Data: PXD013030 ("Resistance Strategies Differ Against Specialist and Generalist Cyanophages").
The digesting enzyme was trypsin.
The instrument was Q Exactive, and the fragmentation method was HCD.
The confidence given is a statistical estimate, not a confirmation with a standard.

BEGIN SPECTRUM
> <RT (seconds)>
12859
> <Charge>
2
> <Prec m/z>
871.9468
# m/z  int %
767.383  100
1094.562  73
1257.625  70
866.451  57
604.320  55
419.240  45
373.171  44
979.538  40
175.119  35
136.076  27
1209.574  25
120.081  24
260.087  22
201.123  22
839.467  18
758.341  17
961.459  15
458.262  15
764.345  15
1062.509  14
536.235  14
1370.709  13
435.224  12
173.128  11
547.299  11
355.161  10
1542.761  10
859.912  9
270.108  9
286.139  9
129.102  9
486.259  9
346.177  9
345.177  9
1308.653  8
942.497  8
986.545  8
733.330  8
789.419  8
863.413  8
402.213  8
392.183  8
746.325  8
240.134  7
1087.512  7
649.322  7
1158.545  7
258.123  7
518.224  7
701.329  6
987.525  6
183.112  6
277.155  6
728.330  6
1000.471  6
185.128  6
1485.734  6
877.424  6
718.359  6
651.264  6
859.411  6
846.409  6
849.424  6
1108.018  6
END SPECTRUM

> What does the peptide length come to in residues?
15 residues long.

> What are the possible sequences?
LSGDLYDLVYGQPFR, very high

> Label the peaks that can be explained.
120.081 imm F | 136.076 imm Y | 173.128 a2 | 175.119 y1 | 183.112 b2-H2O | 201.123 b2 | 240.134 b3-H2O | 260.087 internal SGD | 277.155 internal LY | 286.139 internal GDL | 345.177 a4 | 355.161 b4-H2O | 373.171 b4 | 392.183 internal DLY | 402.213 y3-NH3 | 419.240 y3 | 458.262 a5 | 486.259 b5 | 547.299 y4 | 604.320 y5 | 649.322 b6 | 764.345 b7 | 767.383 y6 | 849.424 y7-NH3 | 859.411 b8-H2O | 866.451 y7 | 877.424 b8 | 979.538 y8 | 1094.562 y9 | 1257.625 y10 | 1370.709 y11 | 1485.734 y12 | 1542.761 y13